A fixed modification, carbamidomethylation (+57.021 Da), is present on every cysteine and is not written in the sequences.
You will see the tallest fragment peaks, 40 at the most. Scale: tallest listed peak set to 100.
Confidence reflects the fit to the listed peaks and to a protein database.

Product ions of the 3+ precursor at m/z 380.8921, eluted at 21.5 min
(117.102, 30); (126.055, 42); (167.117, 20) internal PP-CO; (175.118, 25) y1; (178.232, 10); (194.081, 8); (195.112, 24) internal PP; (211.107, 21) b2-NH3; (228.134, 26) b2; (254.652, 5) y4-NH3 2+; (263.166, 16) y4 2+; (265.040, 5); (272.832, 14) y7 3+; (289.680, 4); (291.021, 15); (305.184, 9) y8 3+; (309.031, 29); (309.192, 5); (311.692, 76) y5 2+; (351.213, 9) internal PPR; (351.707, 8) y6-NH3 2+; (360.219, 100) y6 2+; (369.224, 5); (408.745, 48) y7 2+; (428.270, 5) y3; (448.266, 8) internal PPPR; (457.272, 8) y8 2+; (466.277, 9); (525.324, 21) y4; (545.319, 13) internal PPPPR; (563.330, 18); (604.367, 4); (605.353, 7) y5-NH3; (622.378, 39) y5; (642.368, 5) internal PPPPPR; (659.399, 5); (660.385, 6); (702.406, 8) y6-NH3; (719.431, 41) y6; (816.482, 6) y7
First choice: VQPPPPPPRR (0.99)
Formula: C52H85N17O12
Theoretical neutral mass: 1139.6564 Da
Bond coverage: 7 of 9
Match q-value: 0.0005
Measured neutral mass: 1139.654 Da

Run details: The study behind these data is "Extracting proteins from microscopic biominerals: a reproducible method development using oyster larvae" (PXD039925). Organism(s): Magallana hongkongensis. Peptides were produced with trypsin as the protease. Fragment spectra were generated by HCD and measured on Orbitrap Fusion Lumos.